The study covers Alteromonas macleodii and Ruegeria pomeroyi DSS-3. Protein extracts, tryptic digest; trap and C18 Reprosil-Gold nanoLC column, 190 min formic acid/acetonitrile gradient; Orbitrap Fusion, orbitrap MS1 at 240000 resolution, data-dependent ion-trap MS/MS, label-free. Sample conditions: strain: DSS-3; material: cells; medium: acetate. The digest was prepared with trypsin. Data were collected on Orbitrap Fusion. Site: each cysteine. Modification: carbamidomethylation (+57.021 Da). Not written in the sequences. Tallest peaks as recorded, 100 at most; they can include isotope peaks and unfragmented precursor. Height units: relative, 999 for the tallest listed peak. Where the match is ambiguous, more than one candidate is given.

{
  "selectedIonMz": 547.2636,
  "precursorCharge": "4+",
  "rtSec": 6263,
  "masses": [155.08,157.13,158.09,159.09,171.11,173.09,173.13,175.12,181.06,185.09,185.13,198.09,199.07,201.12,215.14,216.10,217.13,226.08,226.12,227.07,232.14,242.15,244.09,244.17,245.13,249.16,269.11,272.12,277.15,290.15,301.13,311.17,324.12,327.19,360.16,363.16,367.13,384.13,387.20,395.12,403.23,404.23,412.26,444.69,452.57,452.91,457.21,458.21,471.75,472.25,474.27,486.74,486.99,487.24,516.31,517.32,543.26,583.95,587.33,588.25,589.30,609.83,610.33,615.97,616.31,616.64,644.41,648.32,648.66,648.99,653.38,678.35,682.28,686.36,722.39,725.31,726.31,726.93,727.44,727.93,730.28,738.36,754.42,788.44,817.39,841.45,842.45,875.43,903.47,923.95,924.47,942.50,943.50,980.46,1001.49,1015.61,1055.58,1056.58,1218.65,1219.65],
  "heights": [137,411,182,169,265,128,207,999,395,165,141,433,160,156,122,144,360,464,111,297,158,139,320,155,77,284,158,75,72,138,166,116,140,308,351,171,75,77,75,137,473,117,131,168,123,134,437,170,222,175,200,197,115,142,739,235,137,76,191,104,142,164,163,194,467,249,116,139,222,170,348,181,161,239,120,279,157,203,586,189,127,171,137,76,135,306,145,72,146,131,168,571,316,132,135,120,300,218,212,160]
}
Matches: {"QDPPFDMHYITSTHLLDR": "confident"}
Molecular formula: C97H144N26O30S; Precursor mass error: -0.4 ppm; Bond coverage: 13 of 17; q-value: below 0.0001; Protein match: Glutathione synthetase (gshB, Q5LWE1); Location: 86-103; Taxon: Ruegeria pomeroyi; Order not shown by the fragments: Q1-D2, P4-M7
Peak identities: y1-NH3 at 158.09, y1 at 175.12, a2 at 216.10, b2-H2O at 226.08, b2-NH3 at 227.07, b2 at 244.09, y2 at 290.15, b3-NH3 at 324.12, y5^2 at 327.19, internal PFD at 360.16, internal DMH at 384.13, y3 at 403.23, y3+i at 404.23, y11^3 at 452.57, y11^3+i at 452.91, internal DPPF at 457.21, internal DPPF+i at 458.21, y8^2 at 471.75, y8^2+i at 472.25, y4 at 516.31, y4+i at 517.32, internal PPFDM at 588.25, y10^2 at 609.83, y10^2+i at 610.33, y15^3 at 615.97, y16^3 at 648.32, y16^3+i at 648.66, y16^3+2i at 648.99, y5 at 653.38, y11^2 at 678.35, b6-H2O at 682.28, internal PPFDMH at 725.31, internal PPFDMH+i at 726.31, y6 at 754.42, y7 at 841.45, y7+i at 842.45, y8 at 942.50, y8+i at 943.50, y9 at 1055.58, y9+i at 1056.58, y10 at 1218.65, y10+i at 1219.65